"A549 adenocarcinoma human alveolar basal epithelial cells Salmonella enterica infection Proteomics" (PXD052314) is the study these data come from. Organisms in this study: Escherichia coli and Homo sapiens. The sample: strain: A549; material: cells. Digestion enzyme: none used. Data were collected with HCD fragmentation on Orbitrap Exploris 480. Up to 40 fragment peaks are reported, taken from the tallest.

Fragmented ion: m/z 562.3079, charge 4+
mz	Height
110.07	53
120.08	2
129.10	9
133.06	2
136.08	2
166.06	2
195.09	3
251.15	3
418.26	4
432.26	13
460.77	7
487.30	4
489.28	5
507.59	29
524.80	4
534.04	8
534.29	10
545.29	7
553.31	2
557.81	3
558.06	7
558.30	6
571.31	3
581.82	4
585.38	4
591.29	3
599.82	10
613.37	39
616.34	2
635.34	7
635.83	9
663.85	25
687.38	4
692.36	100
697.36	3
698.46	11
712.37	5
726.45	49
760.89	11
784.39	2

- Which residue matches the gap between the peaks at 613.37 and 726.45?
  The step is 113.08; leucine or isoleucine (L/I) has residue mass 113.08 and matches it.

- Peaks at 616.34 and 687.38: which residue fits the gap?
  The spacing of 71.04 matches alanine (A), whose residue mass is 71.04.

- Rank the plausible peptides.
  - RLLTEIHGGAGGPSGRAEAGRAL, high, 99%

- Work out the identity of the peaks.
  487.30	y5
616.34	y6
687.38	y7
571.31	y12 2+
599.82	y13 2+
635.34	y14 2+
663.85	y15 2+
692.36	y16 2+
760.89	y17 2+
507.59	y17 3+
545.29	y18 3+
613.37	b5
726.45	b6
432.26	b7 2+
460.77	b8 2+
489.28	b9 2+
524.80	b10 2+
553.31	b11 2+
581.82	b12 2+
534.29	y11-NH3 2+
585.38	a5
698.46	a6
557.81	prec-H2O 4+
558.06	prec-NH3 4+
195.09	int(HG)
251.15	int(IH)
110.07	imm. H
558.30	prec-NH3 4+ isotope

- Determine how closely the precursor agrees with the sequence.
  A theoretical m/z of 562.3083 puts the error at -0.7 ppm.

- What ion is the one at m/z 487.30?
  m/z 487.30 represents y5, namely the last 5 residues (AGRAL), charge 1+.